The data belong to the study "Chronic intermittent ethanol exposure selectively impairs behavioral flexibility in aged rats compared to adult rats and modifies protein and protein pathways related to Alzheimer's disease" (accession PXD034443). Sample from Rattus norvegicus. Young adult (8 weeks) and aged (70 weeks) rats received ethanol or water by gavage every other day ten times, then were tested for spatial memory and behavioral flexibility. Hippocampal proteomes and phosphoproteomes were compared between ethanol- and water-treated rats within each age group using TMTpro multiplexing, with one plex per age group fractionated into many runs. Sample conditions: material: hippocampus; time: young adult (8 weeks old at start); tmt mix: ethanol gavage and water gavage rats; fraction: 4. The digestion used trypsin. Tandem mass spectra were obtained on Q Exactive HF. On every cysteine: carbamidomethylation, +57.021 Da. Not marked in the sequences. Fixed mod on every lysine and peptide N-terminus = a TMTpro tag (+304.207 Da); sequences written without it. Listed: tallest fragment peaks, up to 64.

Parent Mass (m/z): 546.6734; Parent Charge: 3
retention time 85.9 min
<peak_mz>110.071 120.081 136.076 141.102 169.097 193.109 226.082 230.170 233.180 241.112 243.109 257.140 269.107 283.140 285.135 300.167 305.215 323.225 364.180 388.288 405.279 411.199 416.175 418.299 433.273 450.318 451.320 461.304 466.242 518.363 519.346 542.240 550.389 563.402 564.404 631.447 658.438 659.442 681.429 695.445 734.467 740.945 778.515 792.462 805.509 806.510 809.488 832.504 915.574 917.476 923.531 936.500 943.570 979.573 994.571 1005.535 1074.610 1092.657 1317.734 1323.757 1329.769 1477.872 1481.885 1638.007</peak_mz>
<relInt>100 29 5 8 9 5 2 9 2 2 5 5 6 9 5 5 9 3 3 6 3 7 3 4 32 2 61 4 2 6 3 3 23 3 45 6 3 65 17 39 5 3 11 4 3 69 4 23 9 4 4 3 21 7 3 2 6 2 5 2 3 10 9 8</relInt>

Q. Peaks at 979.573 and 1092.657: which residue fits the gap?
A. The peaks are 113.084 apart, matching leucine or isoleucine (L/I) with residue mass 113.084.

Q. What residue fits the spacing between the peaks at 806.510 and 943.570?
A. They sit 137.060 apart, and that matches histidine (H) (residue mass 137.059).

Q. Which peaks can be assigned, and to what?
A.
- 451.320: y1
- 564.404: y2
- 695.445: y3
- 832.504: y4
- 979.573: y5
- 1092.657: y6
- 433.273: b1
- 659.442: b3
- 806.510: b4
- 943.570: b5
- 1074.610: b6
- 405.279: a1
- 518.363: a2
- 631.447: a3
- 778.515: a4
- 915.574: a5
- 1638.007: precursor
- 241.112: internal HM-CO
- 257.140: internal FH-CO
- 269.107: internal HM
- 285.135: internal FH
- 416.175: internal FHM
- 110.071: H immonium
- 120.081: F immonium
- 305.215: tag ion

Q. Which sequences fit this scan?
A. QLLFHMLK (prob. 99%)

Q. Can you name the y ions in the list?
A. y1, y2, y3, y4, y5 and y6.